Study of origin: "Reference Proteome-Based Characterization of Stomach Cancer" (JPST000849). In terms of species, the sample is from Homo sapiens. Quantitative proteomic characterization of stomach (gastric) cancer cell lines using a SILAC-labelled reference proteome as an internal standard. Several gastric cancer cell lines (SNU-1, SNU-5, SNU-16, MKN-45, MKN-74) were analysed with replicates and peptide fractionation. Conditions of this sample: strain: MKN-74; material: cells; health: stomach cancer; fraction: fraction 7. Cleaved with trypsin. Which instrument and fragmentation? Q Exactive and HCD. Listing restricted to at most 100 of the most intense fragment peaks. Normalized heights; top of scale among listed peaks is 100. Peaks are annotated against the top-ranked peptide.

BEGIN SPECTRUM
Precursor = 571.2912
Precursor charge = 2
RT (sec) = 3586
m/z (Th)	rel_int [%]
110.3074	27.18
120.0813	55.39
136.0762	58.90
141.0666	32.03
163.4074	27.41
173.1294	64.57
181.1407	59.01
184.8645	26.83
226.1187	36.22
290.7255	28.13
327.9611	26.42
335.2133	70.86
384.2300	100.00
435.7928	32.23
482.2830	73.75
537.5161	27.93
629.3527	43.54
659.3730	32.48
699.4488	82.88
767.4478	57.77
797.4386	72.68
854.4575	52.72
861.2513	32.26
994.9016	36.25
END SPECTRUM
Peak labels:
m/z 181.1407: y1+ +R(+6)
m/z 335.2133: y3+ +PG
m/z 482.2830: y4+ +F
m/z 629.3527: y5+ +F
m/z 797.4386: y7+ +PA
m/z 854.4575: y8+ +G
m/z 141.0666: b2-H2O+
m/z 226.1187: internal GPA
m/z 120.0813: imm(F)
Interpretation: ASEGPAFFPGR(+6) - 0.99
Formula: C46[13C]6H74N14O15; Monoisotopic mass: 1140.5659 Da; Explained intensity: 43%; Bonds covered: 6 of 10; From protein: Phenylalanine--tRNA ligase beta subunit (FARSB, Q9NSD9); Position in protein: 537-547; Species: Homo sapiens; Neutral mass: 1140.568 Da; Stretches of unproven order: A1-E3, P5-A6, P9-G10